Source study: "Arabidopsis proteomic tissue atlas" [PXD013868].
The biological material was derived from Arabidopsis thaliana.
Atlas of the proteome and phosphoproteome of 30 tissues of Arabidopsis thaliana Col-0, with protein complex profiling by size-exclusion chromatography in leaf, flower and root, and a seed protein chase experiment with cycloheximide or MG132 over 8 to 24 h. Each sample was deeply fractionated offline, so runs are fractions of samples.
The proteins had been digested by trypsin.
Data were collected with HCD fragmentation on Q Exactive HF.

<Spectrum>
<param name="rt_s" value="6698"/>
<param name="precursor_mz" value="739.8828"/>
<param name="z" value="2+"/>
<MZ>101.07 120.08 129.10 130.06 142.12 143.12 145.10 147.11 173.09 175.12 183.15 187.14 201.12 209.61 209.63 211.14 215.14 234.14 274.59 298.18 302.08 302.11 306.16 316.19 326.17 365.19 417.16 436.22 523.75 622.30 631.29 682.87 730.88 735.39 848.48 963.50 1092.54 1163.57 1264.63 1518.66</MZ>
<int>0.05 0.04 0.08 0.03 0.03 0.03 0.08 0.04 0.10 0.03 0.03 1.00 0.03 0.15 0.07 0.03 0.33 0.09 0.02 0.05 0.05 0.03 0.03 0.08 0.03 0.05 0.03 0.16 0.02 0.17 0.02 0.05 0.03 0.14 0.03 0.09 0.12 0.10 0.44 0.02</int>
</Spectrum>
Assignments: 147.11: y1+, 234.14: y2+, 365.19: y3+, 436.22: y4+, 622.30: y5+, 735.39: y6+, 963.50: y8+, 1092.54: y9+, 1163.57: y10+, 1264.63: y11+, 215.14: b2+, 316.19: b3+, 631.29: b6+, 129.10: y1-H2O+, 298.18: b3-H2O+, 187.14: a2+, 730.88: parent-H2O++, 145.10: int. TA-CO, 173.09: int. TA, 417.16: int. TAED
Rank 1: TITAEDILWAMSK
Estimated confidence: 0.99
Cleavages seen: 11 of 12; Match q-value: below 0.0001; Stretches of unproven order: T1-I2